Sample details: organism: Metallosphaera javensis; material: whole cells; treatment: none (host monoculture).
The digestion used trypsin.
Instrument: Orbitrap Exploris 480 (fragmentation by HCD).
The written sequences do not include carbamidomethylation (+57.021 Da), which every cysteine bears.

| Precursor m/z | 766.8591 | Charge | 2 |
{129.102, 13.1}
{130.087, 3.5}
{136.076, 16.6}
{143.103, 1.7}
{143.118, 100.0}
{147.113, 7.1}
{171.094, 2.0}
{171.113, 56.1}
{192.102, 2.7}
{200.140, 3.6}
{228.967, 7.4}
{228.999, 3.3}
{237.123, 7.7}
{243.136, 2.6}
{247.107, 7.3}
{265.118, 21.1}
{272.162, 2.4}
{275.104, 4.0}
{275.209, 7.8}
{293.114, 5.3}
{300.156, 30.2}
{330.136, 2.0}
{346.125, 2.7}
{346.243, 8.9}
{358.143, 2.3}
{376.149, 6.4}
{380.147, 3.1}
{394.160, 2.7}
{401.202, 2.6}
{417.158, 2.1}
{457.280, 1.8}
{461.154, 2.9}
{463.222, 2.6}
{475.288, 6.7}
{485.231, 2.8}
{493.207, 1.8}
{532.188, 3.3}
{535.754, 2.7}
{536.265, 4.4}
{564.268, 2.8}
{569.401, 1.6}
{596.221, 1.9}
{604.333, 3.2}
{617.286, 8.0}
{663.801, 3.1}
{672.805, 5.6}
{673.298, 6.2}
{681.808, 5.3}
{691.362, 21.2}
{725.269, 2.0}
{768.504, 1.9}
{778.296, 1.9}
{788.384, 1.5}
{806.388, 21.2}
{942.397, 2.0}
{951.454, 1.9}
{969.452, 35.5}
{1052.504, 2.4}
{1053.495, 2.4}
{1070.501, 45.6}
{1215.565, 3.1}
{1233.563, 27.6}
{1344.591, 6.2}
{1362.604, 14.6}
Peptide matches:
1. GIEYTYDSEEAKK, probability 99%
Calculated monoisotopic mass: 1531.7042 Da
Bond coverage: 11 of 12
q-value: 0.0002
Measured neutral mass: 1531.704 Da
What each peak is: 129.102 = y1-18, 130.087 = y1-17, 136.076 = immonium Y, 143.118 = a2, 147.113 = y1, 171.113 = b2, 200.140 = internal-AK, 237.123 = internal-YT-28, 243.136 = internal-IE, 247.107 = internal-YT-18, 265.118 = internal-YT, 272.162 = a3, 275.104 = internal-EY-18, 275.209 = y2, 293.114 = internal-EY, 300.156 = b3, 346.125 = internal-SEE, 346.243 = y3, 376.149 = internal-EYT-18, 380.147 = internal-TYD, 394.160 = internal-EYT, 457.280 = y4-18, 461.154 = internal-DSEE, 463.222 = b4, 475.288 = y4, 485.231 = y8^2, 535.754 = y9^2, 564.268 = b5, 604.333 = y5, 617.286 = y10^2, 672.805 = y11-18^2, 673.298 = y11-17^2, 681.808 = y11^2, 691.362 = y6, 788.384 = y7-18, 806.388 = y7, 969.452 = y8, 1070.501 = y9, 1215.565 = y10-18, 1233.563 = y10, 1344.591 = y11-18, 1362.604 = y11